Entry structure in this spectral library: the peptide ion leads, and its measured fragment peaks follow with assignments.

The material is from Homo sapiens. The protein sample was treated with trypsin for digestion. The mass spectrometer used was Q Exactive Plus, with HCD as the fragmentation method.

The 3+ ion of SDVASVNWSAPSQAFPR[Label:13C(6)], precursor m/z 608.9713
> 151.138 18
> 157.062 13
> 157.097 7
> 158.069 7
> 159.077 8
> 159.092 34 <imm W>
> 171.112 8
> 173.129 7
> 175.072 11 <a2>
> 175.121 9
> 183.114 8
> 185.093 23
> 185.128 7
> 187.109 10
> 187.144 37
> 201.070 15
> 201.123 8
> 202.083 9
> 203.067 22 <b2>
> 203.103 48
> 213.087 8
> 215.140 11
> 222.175 10
> 231.096 27
> 240.134 7
> 252.179 7
> 261.163 8 <y2-NH3>
> 278.193 15 <y2>
> 302.137 22 <b3>
> 303.677 6
> 304.115 8
> 340.151 6
> 358.154 26
> 388.190 11
> 404.727 29 <y7(2+)>
> 416.193 6
> 417.673 6
> 425.262 8 <y3>
> 442.193 9 <b5-H2O>
> 444.681 8
> 445.679 35
> 496.297 13 <y4>
> 541.260 8 <b6-H2O>
> 545.278 17
> 554.245 9
> 590.314 27
> 624.357 18 <y5>
> 654.311 8
> 658.363 12
> 710.413 7
> 711.396 30 <y6>
> 735.272 10
> 757.341 8
> 759.407 19
> 801.384 14
> 808.442 100 <y7>
> 879.485 23 <y8>
> 890.340 7
> 920.467 9
> 966.507 25 <y9>
> 987.467 62
> 1001.511 9
> 1116.534 8
> 1148.587 12
Probability correct: 0.99

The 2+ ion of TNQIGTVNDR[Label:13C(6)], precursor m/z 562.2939
> 129.066 8
> 131.082 1
> 132.077 2
> 164.114 1 <y1-NH3>
> 171.077 3
> 172.072 2
> 180.137 1
> 181.061 2
> 181.139 21 <y1>
> 188.103 4 <a2>
> 196.145 2
> 197.128 4
> 198.088 2 <b2-H2O>
> 199.071 6 <b2-NH3>
> 214.155 6 <int QI-CO>
> 216.098 23 <b2>
> 226.083 2
> 233.125 7
> 242.150 2 <int QI>
> 243.109 6 <int NQ>
> 296.167 2 <y2>
> 299.134 1
> 309.121 2
> 316.162 2 <a3>
> 325.171 1 <y6-H2O(2+)>
> 326.146 3 <b3-H2O>
> 327.130 9 <b3-NH3>
> 344.157 27 <b3>
> 365.182 1
> 383.191 2
> 393.184 4 <y3-NH3>
> 395.193 11
> 410.209 8 <y3>
> 412.220 4
> 437.236 2
> 440.216 1 <b4-NH3>
> 445.743 8 <y8-H2O(2+)>
> 457.242 2 <b4>
> 492.252 1 <y4-NH3>
> 494.250 2
> 509.277 8 <y4>
> 544.328 3
> 544.771 1
> 545.319 4
> 553.786 1 <precursor-NH3(2+)>
> 610.326 9 <y5>
> 623.318 1
> 649.338 6 <y6-H2O>
> 650.327 3
> 666.345 4
> 667.235 1
> 667.347 100 <y6>
> 677.338 2
> 762.420 2 <y7-H2O>
> 763.411 1 <y7-NH3>
> 779.432 1
> 780.431 41 <y7>
> 790.423 1
> 890.479 3 <y8-H2O>
> 891.466 8 <y8-NH3>
> 908.490 18 <y8>
> 1016.475 2
> 1022.526 1 <y9>
> 1033.509 2
Probability correct: 0.99

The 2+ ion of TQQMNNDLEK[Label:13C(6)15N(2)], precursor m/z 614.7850
> 129.066 18
> 137.104 10
> 137.116 8 <y1-H2O>
> 155.127 25 <y1>
> 169.062 6
> 185.128 9
> 195.076 34
> 196.145 37
> 197.129 22
> 202.119 8 <a2>
> 212.104 14 <b2-H2O>
> 214.155 58
> 221.129 8
> 224.141 14
> 230.114 77 <b2>
> 240.098 6
> 242.149 23
> 266.160 14 <y2-H2O>
> 284.170 9 <y2>
> 295.177 8
> 296.161 29
> 313.189 7
> 340.162 5 <b3-H2O>
> 344.121 8 <int NND>
> 357.068 7
> 358.173 14 <b3>
> 367.197 8
> 397.255 10 <y3>
> 428.247 21
> 457.207 5 <int NNDL>
> 487.251 8
> 490.705 7
> 491.228 10 <y8-H2O(2+)>
> 512.283 9 <y4>
> 543.279 14
> 555.258 9 <y9-H2O(2+)>
> 567.236 7
> 569.173 6
> 579.753 6
> 585.209 6
> 586.197 14
> 586.313 7
> 605.808 42
> 626.326 13 <y5>
> 671.333 11
> 715.371 5
> 740.364 34 <y6>
> 758.368 32
> 827.367 6
> 843.426 8
> 845.401 51
> 871.410 55 <y7>
> 872.402 15
> 916.437 34
> 965.406 6
> 969.464 7
> 980.434 7
> 981.453 16 <y8-H2O>
> 982.441 41 <y8-NH3>
> 986.489 11
> 987.474 100
> 999.465 41 <y8>
> 1100.567 6
> 1110.500 11 <y9-NH3>
Probability correct: 0.90

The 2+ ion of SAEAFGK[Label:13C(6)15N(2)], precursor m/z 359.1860
> 84.044 8 <imm E-H2O>
> 86.096 15
> 87.055 11
> 88.039 3
> 90.095 28
> 91.057 13
> 101.071 5
> 102.055 20 <imm E>
> 120.081 16 <imm F>
> 129.102 10
> 130.050 3
> 131.082 100 <a2>
> 131.091 2
> 137.104 7
> 137.117 29 <y1-H2O>
> 145.097 6
> 155.127 19 <y1>
> 159.077 31 <b2>
> 170.105 4
> 171.113 4
> 173.092 7
> 180.523 3
> 181.098 4
> 187.145 8
> 194.137 10 <y2-H2O>
> 212.149 33 <y2>
> 248.148 8
> 249.623 6
> 265.901 3
> 266.158 9
> 272.123 4 <int AEA>
> 284.169 6
> 289.006 8
> 300.137 7
> 302.114 16
> 315.216 4
> 322.888 8
> 323.872 5
> 324.985 8
> 326.974 5
> 341.018 94
> 343.000 13
> 344.975 19
> 395.206 4
> 409.155 7
> 420.278 11
> 427.163 6
> 430.257 23 <y4>
> 475.243 4
> 489.251 3
> 502.296 3
> 531.309 7
> 541.289 19 <y5-H2O>
> 549.327 6
> 559.296 34 <y5>
> 630.327 7 <y6>
> 648.394 14
Probability correct: 0.99

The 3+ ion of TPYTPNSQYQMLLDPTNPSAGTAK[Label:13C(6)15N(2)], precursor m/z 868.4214
> 181.097 17 <b2-H2O>
> 185.093 8 <int PS>
> 199.108 13 <b2>
> 199.182 7
> 212.103 7 <int PN>
> 213.087 18 <int DP>
> 216.098 8 <int SQ>
> 217.081 7
> 217.137 11 <int ML-CO>
> 227.103 10
> 245.132 10 <int ML>
> 288.103 8
> 292.130 35 <int QY>
> 295.140 12 <int TPN-H2O>
> 298.141 8
> 313.151 15 <int TPN>
> 342.203 8 <int LLD>
> 362.174 8 <b3>
> 384.236 8 <y4>
> 427.189 16
> 428.184 10
> 436.200 9
> 445.211 15 <b4-H2O>
> 463.219 18 <b4>
> 474.261 9
> 476.255 25 <y10(2+)>
> 526.737 27
> 535.254 9
> 542.210 19
> 569.311 8
> 590.768 15
> 591.268 16
> 635.368 26
> 639.358 55 <y7>
> 656.287 19
> 670.366 11
> 674.315 14 <b6>
> 718.319 10 <int PNSQYQ>
> 749.408 7
> 752.402 7
> 753.400 21 <y8>
> 761.343 10 <b7>
> 854.446 14 <y9>
> 871.391 17 <b8-H2O>
> 889.409 54 <b8>
> 933.502 9 <y10-H2O>
> 947.511 33
> 948.514 34
> 951.501 100 <y10>
> 1052.470 18 <b9>
> 1062.537 17
> 1063.536 22
> 1066.529 54 <y11>
> 1125.439 11
> 1162.527 10 <b10-H2O>
> 1163.516 12 <b10-NH3>
> 1175.606 8
> 1176.611 11
> 1179.610 28 <y12>
> 1180.535 48 <b10>
> 1185.563 7
> 1293.556 8 <b11-H2O>
> 1294.553 10 <b11-NH3>
> 1311.568 26 <b11>
Probability correct: 0.95